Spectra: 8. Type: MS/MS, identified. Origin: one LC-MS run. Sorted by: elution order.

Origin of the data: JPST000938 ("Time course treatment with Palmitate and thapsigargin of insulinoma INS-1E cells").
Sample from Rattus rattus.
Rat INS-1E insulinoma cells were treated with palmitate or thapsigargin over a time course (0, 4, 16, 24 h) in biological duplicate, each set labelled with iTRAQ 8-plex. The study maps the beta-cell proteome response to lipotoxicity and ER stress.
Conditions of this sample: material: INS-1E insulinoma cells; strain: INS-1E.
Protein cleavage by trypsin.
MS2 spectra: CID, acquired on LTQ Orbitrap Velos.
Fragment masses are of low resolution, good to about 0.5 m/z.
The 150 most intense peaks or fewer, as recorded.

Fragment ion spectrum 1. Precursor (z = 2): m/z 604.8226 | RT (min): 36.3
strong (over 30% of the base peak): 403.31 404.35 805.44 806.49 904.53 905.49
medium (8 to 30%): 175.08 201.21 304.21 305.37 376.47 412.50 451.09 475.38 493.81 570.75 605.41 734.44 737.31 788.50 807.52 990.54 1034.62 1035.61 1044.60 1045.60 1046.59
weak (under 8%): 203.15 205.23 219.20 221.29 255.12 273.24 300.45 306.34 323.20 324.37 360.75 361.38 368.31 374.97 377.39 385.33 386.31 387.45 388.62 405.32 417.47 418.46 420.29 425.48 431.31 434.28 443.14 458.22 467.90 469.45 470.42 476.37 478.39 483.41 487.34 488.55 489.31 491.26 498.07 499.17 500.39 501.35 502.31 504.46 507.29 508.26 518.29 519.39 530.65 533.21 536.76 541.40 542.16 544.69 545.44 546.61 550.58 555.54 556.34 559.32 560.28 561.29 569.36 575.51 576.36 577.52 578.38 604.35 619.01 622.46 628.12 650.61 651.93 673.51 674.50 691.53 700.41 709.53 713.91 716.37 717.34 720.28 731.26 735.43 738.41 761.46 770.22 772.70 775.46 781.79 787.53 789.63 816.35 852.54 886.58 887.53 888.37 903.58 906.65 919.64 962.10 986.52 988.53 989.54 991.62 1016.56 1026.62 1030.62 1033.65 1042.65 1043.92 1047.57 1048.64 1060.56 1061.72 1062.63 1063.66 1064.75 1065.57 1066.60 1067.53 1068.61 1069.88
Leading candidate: [iTRAQ8plex]-VAESDLDR
Reliability: 0.98
Also possible: nothing close
Mods: an iTRAQ 8-plex tag on the N-terminus
Elemental formula: C43[13C]7H85N14[15N]O19
Share of listed intensity explained: 29%
From protein: RCG51066 (Elmod2, A6IYF4)
Location: 65-72
Precursor neutral mass: 1207.631 Da
Fragment assignments:
175.08,y1
376.47,a1
385.33,y3-H2O
386.31,y3-NH3
387.45,y3-NH3 isotope
403.31,y3
475.38,b2
476.37,b2 isotope
518.29,y4
576.36,a3
673.51,b4-H2O
691.53,b4
716.37,y6-H2O
734.44,y6
735.43,y6 isotope
788.50,b5-H2O
789.63,b5-H2O isotope
805.44,y7
919.64,b6
1034.62,b7
1035.61,b7 isotope

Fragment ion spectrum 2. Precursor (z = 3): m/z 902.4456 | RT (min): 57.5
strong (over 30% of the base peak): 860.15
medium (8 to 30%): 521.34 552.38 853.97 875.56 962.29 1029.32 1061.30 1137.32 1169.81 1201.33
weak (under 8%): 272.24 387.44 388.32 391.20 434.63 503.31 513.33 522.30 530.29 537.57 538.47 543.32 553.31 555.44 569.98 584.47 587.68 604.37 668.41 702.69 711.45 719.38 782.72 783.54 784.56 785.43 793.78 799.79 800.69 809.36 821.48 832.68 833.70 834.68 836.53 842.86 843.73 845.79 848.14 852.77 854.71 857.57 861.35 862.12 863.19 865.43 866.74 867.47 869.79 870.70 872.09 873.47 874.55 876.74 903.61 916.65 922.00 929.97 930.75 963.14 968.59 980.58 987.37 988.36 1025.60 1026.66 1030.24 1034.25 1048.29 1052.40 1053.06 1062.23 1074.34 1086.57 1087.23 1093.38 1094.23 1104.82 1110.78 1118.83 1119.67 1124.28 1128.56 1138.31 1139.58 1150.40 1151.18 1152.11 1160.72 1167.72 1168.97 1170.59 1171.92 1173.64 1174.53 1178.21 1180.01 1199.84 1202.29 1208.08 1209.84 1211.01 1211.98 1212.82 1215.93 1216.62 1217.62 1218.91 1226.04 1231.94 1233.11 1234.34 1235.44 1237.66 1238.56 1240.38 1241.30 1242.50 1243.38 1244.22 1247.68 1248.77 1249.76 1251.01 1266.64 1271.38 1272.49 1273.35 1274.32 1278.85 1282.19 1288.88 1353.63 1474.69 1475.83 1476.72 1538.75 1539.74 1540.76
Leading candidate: [iTRAQ8plex]-TDM[Oxidation]DNQIVVSDYAQM[Oxidation]DRVLR
Reliability: 0.90
Also possible: nothing close
Mods: an iTRAQ 8-plex tag on the N-terminus, oxidation on M3 and oxidation on M15
Elemental formula: C105[13C]7H185N32[15N]O40S2
Share of listed intensity explained: 11%
From protein: T-complex protein 1 subunit delta (Cct4, Q7TPB1)
Location: 258-277
Precursor neutral mass: 2704.315 Da
Fragment assignments:
272.24,y4²⁺
521.34,b2
522.30,b2 isotope
543.32,y4
584.47,y9²⁺
962.29,y16²⁺
1025.60,b6
1026.66,b6 isotope
1201.33,b18-NH3²⁺
1538.75,b11
1539.74,b11 isotope

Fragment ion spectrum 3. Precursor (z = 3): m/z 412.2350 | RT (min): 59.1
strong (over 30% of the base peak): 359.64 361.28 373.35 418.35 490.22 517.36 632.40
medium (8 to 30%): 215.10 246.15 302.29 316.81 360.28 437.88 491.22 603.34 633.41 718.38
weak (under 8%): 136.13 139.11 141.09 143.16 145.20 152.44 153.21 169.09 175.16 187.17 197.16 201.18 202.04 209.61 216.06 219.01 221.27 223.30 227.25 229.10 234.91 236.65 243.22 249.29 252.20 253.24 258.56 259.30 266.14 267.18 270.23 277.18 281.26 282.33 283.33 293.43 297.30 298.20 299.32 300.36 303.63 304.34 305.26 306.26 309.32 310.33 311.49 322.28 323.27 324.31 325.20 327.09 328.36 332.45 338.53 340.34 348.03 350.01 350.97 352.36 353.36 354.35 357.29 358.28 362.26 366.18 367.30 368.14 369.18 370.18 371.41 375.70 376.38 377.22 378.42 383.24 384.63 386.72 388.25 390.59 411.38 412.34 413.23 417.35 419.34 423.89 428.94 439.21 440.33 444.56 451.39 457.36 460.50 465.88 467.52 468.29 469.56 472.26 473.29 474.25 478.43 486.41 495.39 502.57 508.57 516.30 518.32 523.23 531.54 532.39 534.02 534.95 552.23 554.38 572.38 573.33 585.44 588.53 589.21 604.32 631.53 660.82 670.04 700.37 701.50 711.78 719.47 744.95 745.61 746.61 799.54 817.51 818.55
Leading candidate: [iTRAQ8plex]-LVDIEDAR
Reliability: 0.99
Also possible: nothing close
Mods: an iTRAQ 8-plex tag on the N-terminus
Elemental formula: C46[13C]7H91N14[15N]O18
Share of listed intensity explained: 77%
From protein: Sodium/hydrogen exchanger 8 (Slc9a8, Q4L208)
Location: 467-474
Precursor neutral mass: 1233.683 Da
Fragment assignments:
175.16,y1
236.65,y4-H2O²⁺
246.15,y2
302.29,y5²⁺
316.81,b3²⁺
359.64,y6²⁺
361.28,y3
362.26,y3 isotope
373.35,b4²⁺
418.35,b1
419.34,b1 isotope
428.94,b5-H2O²⁺
437.88,b5²⁺
490.22,y4
491.22,y4 isotope
517.36,b2
518.32,b2 isotope
603.34,y5
604.32,y5 isotope
632.40,b3
633.41,b3 isotope
700.37,y6-H2O
701.50,y6-H2O isotope
718.38,y6
719.47,y6 isotope
745.61,b4
746.61,b4 isotope

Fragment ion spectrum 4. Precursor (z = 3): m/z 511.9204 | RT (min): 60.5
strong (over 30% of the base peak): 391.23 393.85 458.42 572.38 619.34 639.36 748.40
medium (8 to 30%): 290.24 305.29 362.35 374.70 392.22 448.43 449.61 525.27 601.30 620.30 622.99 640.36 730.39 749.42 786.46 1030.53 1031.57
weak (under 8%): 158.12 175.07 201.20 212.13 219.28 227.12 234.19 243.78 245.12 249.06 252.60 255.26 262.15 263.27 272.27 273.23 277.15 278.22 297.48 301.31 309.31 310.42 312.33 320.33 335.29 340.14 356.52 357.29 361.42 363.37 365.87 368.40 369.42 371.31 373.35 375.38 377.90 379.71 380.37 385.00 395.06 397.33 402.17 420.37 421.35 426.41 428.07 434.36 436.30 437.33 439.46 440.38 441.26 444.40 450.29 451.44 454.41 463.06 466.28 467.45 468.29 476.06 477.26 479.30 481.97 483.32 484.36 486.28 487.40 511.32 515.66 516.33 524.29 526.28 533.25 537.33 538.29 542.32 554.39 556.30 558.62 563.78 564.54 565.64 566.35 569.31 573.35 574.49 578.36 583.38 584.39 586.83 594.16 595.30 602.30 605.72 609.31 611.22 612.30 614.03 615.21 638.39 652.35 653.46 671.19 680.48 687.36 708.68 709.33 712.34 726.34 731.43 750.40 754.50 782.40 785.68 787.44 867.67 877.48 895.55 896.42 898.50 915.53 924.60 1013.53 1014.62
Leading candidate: [iTRAQ8plex]-GYNFEDLTDR
Reliability: 0.99
Also possible: nothing close
Mods: an iTRAQ 8-plex tag on the N-terminus
Elemental formula: C60[13C]7H100N17[15N]O23
Share of listed intensity explained: 68%
From protein: WD repeat-containing protein 26 (Wdr26, F1LTR1)
Location: 364-373
Precursor neutral mass: 1532.739 Da
Fragment assignments:
175.07,y1
290.24,y2
362.35,b1
363.37,b1 isotope
374.70,y6²⁺
391.23,y3
392.22,y3 isotope
393.85,b4²⁺
448.43,y7²⁺
458.42,b5²⁺
486.28,y4-H2O
525.27,b2
526.28,b2 isotope
572.38,b7²⁺
601.30,y5-H2O
619.34,y5
620.30,y5 isotope
622.99,b8²⁺
639.36,b3
640.36,b3 isotope
730.39,y6-H2O
731.43,y6-H2O isotope
748.40,y6
749.42,y6 isotope
786.46,b4
787.44,b4 isotope
895.55,y7
896.42,y7 isotope
915.53,b5
1030.53,b6
1031.57,b6 isotope

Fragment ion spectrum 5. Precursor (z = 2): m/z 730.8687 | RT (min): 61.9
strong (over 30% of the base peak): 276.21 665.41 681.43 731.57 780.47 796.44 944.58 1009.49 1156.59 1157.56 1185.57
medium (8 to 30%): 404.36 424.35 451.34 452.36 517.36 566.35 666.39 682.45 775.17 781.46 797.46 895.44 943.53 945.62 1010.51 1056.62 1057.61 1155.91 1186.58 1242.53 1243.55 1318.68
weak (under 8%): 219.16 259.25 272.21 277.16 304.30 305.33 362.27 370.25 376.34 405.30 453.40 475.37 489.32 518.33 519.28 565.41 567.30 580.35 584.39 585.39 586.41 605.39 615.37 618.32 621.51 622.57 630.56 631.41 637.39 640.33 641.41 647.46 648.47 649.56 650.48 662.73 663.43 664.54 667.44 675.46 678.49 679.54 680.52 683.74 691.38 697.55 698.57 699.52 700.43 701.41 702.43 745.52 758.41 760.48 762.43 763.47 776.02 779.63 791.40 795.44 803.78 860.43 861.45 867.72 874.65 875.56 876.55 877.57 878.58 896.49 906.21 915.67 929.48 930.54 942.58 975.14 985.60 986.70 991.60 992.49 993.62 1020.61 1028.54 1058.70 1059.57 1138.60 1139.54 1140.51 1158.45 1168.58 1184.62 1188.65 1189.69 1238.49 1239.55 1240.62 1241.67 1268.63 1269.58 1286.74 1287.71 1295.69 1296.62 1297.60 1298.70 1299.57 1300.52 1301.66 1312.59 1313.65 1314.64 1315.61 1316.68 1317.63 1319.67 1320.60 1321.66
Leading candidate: [iTRAQ8plex]-FNDDFIETR
Reliability: 0.99
Also possible: nothing close
Mods: an iTRAQ 8-plex tag on the N-terminus
Elemental formula: C58[13C]7H97N16[15N]O21
Share of listed intensity explained: 45%
From protein: Sorting nexin 7 (Snx7, F7EXP7)
Location: 280-288
Precursor neutral mass: 1459.723 Da
Fragment assignments:
259.25,y2-NH3
276.21,y2
405.30,y3
424.35,a1
452.36,b1
453.40,b1 isotope
566.35,b2
567.30,b2 isotope
647.46,y5-H2O
663.43,b3-H2O
665.41,y5
666.39,y5 isotope
681.43,b3
682.45,b3 isotope
762.43,y6-H2O
780.47,y6
781.46,y6 isotope
796.44,b4
797.46,b4 isotope
895.44,y7
896.49,y7 isotope
943.53,b5
992.49,y8-NH3
993.62,y8-NH3 isotope
1009.49,y8
1010.51,y8 isotope
1056.62,b6
1168.58,b7-NH3
1185.57,b7
1186.58,b7 isotope
1268.63,b8-H2O
1286.74,b8

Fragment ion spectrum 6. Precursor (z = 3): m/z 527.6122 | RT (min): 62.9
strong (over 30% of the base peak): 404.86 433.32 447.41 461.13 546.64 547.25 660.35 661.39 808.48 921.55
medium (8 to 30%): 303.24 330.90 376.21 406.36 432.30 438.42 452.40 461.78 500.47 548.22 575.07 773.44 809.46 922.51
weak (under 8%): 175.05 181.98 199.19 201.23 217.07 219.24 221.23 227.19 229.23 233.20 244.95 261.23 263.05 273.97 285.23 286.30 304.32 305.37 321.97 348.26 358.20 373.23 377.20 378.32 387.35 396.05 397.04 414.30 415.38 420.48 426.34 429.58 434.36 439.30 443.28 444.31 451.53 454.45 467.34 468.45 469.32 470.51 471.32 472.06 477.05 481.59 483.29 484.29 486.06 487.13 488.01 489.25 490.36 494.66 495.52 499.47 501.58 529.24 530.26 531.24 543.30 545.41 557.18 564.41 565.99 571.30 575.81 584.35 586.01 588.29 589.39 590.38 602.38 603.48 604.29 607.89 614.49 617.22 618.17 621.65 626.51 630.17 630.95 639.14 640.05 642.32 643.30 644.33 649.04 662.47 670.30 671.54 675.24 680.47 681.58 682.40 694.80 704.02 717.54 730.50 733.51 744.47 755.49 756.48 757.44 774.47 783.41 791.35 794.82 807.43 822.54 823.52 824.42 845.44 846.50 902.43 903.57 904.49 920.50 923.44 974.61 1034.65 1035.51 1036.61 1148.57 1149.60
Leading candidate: [iTRAQ8plex]-QLDM[Oxidation]ILDEQR
Reliability: 0.99
Also possible: nothing close
Mods: an iTRAQ 8-plex tag on the N-terminus and oxidation on M4
Elemental formula: C59[13C]7H113N18[15N]O23S
Share of listed intensity explained: 64%
From protein: Protein ERGIC-53 (Lman1, Q62902)
Location: 359-368
Precursor neutral mass: 1579.815 Da
Fragment assignments:
175.05,y1
303.24,y2
330.90,y5²⁺
387.35,y6²⁺
404.86,b4²⁺
414.30,y3-H2O
432.30,y3
433.32,b1
434.36,b1 isotope
452.40,b5-H2O²⁺ or y7-NH3²⁺
461.13,y7²⁺ or b5²⁺
547.25,y4
548.22,y4 isotope
575.07,y9²⁺
640.05,b8²⁺
642.32,y5-H2O
660.35,y5
704.02,b9²⁺
773.44,y6
774.47,y6 isotope
808.48,b4
809.46,b4 isotope
920.50,y7
921.55,b5
922.51,b5 isotope
1034.65,b6
1035.51,y8
1036.61,y8 isotope

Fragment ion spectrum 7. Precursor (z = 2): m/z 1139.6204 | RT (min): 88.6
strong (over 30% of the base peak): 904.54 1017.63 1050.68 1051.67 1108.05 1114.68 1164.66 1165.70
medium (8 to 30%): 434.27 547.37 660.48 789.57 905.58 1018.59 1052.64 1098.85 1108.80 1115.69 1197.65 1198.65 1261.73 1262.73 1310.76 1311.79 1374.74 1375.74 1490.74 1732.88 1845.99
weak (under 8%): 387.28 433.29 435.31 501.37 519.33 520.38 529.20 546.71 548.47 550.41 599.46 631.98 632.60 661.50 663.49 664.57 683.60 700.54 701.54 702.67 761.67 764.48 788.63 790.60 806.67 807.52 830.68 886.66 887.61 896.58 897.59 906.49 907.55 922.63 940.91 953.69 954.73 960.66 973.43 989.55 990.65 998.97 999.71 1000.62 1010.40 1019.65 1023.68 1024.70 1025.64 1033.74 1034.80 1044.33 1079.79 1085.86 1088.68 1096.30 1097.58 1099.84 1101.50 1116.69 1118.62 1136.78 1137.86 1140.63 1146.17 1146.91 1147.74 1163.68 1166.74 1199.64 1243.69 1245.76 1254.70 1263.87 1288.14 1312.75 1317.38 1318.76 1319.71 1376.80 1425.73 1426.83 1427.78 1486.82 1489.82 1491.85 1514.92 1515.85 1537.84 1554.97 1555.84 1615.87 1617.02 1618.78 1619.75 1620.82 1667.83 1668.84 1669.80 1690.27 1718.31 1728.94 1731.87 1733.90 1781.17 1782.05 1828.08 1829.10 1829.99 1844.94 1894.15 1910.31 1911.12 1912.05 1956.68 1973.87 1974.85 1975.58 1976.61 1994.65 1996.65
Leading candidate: [iTRAQ8plex]-ELLEDLFPGPVTLVM[Oxidation]ER
Reliability: 0.99
Also possible: nothing close
Mods: an iTRAQ 8-plex tag on the N-terminus and oxidation on M15
Elemental formula: C96[13C]7H168N23[15N]O31S
Share of listed intensity explained: 42%
Precursor neutral mass: 2277.226 Da
Fragment assignments:
434.27,b1
435.31,b1 isotope
547.37,b2
548.47,b2 isotope
632.60,a3
660.48,b3
661.50,b3 isotope
764.48,y6
789.57,b4
790.60,b4 isotope
886.66,b5-H2O
887.61,b5-H2O isotope
904.54,b5
905.58,b5 isotope
960.66,y8
989.55,a6
1017.63,y9 or b6
1097.58,y10-NH3
1114.68,y10
1115.69,y10 isotope
1136.78,a7
1164.66,b7
1165.70,b7 isotope
1261.73,y11 or b8
1374.74,y12
1489.82,y13
1514.92,b11
1618.78,y14
1619.75,y14 isotope
1731.87,y15
1844.94,y16

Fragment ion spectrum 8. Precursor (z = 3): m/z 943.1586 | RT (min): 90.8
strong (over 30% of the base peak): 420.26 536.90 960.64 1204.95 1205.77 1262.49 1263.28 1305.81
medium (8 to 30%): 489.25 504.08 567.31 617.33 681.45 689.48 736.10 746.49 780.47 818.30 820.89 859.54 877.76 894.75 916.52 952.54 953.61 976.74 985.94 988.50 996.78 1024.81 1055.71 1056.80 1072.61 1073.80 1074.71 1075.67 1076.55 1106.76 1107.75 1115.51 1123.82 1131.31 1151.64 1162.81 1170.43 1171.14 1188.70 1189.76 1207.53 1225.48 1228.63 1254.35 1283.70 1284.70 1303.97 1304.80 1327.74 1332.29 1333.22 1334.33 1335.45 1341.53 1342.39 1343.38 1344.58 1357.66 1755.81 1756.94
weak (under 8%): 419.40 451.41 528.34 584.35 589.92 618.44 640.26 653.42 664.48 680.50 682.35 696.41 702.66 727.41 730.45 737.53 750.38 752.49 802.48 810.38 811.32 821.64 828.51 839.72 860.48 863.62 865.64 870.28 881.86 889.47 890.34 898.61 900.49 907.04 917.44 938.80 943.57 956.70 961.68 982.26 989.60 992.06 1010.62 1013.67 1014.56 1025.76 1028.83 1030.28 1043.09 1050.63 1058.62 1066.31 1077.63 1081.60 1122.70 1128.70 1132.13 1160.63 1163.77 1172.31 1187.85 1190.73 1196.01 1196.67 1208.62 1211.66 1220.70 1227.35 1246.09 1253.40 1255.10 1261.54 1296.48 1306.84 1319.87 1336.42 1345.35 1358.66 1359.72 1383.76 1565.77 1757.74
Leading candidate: [iTRAQ8plex]-DFNVGDYIEAVLDRNLAENISR
Reliability: 0.99
Also possible: nothing close
Mods: an iTRAQ 8-plex tag on the N-terminus
Elemental formula: C116[13C]7H195N34[15N]O41
Share of listed intensity explained: 30%
From protein: Glycogen phosphorylase, brain form (Pygb, P53534)
Location: 257-278
Precursor neutral mass: 2826.454 Da
Fragment assignments:
420.26,b1
489.25,y4
536.90,y9²⁺
567.31,b2
653.42,a3
681.45,b3
682.35,b3 isotope
689.48,y6
736.10,y13²⁺
780.47,b4
802.48,y7
820.89,b12²⁺
916.52,y8
917.44,y8 isotope
952.54,b6
953.61,b6 isotope
956.70,b14²⁺
1013.67,b15²⁺
1024.81,y18²⁺
1072.61,y9
1073.80,y9 isotope
1115.51,b7
1131.31,y20²⁺
1170.43,b18²⁺
1204.95,y21²⁺
1211.66,b8-NH3
1227.35,b19²⁺
1228.63,b8
1283.70,b20²⁺ or y11-NH3
1357.66,b9
1358.66,b9 isotope
1755.81,b13
1756.94,b13 isotope